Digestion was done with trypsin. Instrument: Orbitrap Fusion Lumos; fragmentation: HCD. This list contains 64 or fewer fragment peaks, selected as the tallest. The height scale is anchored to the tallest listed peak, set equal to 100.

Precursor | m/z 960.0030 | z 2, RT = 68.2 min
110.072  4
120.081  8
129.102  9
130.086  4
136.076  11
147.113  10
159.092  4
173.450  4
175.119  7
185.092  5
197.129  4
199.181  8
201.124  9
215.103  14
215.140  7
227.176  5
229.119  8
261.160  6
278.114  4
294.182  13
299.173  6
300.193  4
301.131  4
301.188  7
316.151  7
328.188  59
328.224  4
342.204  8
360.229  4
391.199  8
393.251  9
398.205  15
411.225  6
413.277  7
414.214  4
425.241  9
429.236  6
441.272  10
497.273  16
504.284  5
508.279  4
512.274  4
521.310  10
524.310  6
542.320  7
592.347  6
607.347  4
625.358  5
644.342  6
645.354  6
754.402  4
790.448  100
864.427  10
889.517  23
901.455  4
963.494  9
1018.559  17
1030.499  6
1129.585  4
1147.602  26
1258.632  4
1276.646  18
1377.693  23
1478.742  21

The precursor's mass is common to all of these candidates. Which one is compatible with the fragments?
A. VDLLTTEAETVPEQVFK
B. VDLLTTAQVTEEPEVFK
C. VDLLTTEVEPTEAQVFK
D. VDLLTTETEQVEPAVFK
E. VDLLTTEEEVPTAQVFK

E, peptide VDLLTTEEEVPTAQVFK. Totals of matched b and y ions: 12 for A, 10 for B, 13 for C, 11 for D and 18 for E.

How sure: confident
Peaks accounted for: 120.081 (imm F), 129.102 (y1-H2O), 130.086 (y1-NH3), 147.113 (y1), 197.129 (int(VP)), 199.181 (int(LL-CO)), 201.124 (int(DL-CO)), 215.103 (b2), 215.140 (int(LT)), 227.176 (int(LL)), 229.119 (int(DL)), 294.182 (y2), 299.173 (int(AQV)), 300.193 (a3), 328.188 (b3), 328.224 (int(LLT)), 342.204 (int(DLL)), 393.251 (y3), 398.205 (int(PTAQ)), 413.277 (a4), 441.272 (b4), 497.273 (int(PTAQV)), 504.284 (y4-NH3), 521.310 (y4), 524.310 (b5-H2O), 542.320 (b5), 592.347 (y5), 625.358 (b6-H2O), 644.342 (int(PTAQVF)), 754.402 (b7-H2O), 790.448 (y7), 889.517 (y8), 901.455 (b8), 1018.559 (y9), 1030.499 (b9), 1129.585 (y10-H2O), 1147.602 (y10), 1258.632 (y11-H2O), 1276.646 (y11), 1377.693 (y12), 1478.742 (y13)